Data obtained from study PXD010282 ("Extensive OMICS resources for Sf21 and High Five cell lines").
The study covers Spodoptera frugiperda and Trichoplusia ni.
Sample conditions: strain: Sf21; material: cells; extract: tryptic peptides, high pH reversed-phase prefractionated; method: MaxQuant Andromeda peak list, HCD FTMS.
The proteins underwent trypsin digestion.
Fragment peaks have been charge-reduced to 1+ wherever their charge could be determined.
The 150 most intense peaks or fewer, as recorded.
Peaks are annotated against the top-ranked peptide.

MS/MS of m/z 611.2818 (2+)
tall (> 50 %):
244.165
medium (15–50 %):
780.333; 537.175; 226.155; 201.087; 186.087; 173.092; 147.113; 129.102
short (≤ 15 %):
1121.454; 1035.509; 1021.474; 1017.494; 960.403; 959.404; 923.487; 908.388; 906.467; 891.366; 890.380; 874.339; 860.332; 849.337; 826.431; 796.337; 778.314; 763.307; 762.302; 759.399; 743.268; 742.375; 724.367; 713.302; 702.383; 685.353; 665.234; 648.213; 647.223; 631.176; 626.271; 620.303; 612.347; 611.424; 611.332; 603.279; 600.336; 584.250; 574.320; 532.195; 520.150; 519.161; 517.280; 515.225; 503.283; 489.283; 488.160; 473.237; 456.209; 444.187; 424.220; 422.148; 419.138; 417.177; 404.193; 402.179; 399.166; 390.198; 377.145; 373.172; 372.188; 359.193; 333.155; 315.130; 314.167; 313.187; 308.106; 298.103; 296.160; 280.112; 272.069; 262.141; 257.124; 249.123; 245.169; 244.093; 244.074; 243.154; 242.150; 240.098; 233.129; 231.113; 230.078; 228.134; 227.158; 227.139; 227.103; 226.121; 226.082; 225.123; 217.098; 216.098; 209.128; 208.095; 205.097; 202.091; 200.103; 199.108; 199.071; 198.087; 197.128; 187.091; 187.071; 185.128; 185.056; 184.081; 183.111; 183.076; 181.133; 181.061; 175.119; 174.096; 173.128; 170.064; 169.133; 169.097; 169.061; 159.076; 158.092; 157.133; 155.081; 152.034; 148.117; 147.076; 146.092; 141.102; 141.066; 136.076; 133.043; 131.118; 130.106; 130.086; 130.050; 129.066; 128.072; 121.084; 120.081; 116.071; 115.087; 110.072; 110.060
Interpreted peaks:
147.113,y1 +K
244.165,y2 +P
359.193,y3 +D
473.237,y4 +N
620.303,y5 +F
780.333,y6 +C(cam)
908.388,y7 +Q
1021.474,y8 +L
201.087,b2 +EA
129.102,y1-H2O
130.086,y1-NH3
226.155,y2-H2O
227.139,y2-NH3
456.209,y4-NH3
603.279,y5-NH3
763.307,y6-NH3
890.380,y7-H2O
891.366,y7-NH3
183.076,b2-H2O
296.160,b3-H2O
424.220,b4-H2O
584.250,b5-H2O
173.092,a2
157.133,internal AL-CO
185.128,internal AL
230.078,internal ND
242.150,internal LQ
280.112,internal C(cam)F-CO
308.106,internal C(cam)F
313.187,internal ALQ
377.145,internal FND
402.179,internal LQC(cam)
422.148,internal C(cam)FN
537.175,internal C(cam)FND
120.081,imm(F)
133.043,imm(C(cam))
121.084,imm(F) isotope
130.106,y1-H2O isotope
148.117,y1 isotope
174.096,a2 isotope
184.081,b2-H2O isotope
202.091,b2 isotope
227.158,y2-H2O isotope
243.154,internal LQ isotope
245.169,y2 isotope
Rank 1: EALQC(cam)FNDPK, near certain
Chemical formula: C52H80N14O18S
Theoretical neutral mass: 1220.5496 Da
Bonds covered: 8 of 9
Protein: Pentatricopeptide repeat-containing protein 2, mitochondrial-like (LOC118265653, A0A2H1VPG8)
Protein positions: 135-144
Species: Spodoptera frugiperda
Measured neutral mass: 1220.549 Da
Order not fixed by the main ion series: E1-A2